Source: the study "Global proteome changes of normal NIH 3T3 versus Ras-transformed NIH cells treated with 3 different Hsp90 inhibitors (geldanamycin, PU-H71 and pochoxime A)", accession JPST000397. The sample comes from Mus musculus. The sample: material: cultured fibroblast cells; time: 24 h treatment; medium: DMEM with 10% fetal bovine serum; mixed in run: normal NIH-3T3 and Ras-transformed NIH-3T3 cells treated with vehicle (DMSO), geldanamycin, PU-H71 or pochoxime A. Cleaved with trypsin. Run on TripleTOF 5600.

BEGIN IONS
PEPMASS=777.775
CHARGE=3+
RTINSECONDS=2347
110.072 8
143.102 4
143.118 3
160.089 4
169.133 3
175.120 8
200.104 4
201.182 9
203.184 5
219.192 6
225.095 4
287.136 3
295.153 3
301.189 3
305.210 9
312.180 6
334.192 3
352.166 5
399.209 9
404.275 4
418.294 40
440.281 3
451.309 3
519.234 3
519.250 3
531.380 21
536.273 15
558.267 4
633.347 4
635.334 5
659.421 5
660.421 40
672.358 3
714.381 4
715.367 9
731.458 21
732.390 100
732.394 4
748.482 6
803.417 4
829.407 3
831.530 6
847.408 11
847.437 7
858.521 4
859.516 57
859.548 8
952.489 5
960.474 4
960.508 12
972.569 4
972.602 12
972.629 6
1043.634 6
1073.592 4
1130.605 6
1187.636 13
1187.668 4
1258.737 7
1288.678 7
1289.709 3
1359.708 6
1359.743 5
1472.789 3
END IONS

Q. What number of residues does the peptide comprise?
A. It contains 19 residues.

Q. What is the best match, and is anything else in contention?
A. [iTRAQ8plex]-LLEAQIATGGIIDPVHSHR
How sure: 0.99

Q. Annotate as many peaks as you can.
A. immonium H 110.072; y1 175.120; AQ internal 200.104; ATGG internal 287.136; y2-17 295.153; tag ion 305.210; y2 312.180; y3 399.209; b1 418.294; y4-17 519.250; b2 531.380; y4 536.273; y5 635.334; b3 660.421; y6-18 714.381; y6-17 715.367; b4 731.458; y6 732.390; y7-18 829.407; y7 847.408; b5 859.516; y8 960.508; b6 972.602; b7 1043.634; y9 1073.592; y10 1130.605; y11 1187.636; b10 1258.737; y12 1288.678; y13 1359.708; y14 1472.789

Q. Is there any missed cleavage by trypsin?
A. None were missed.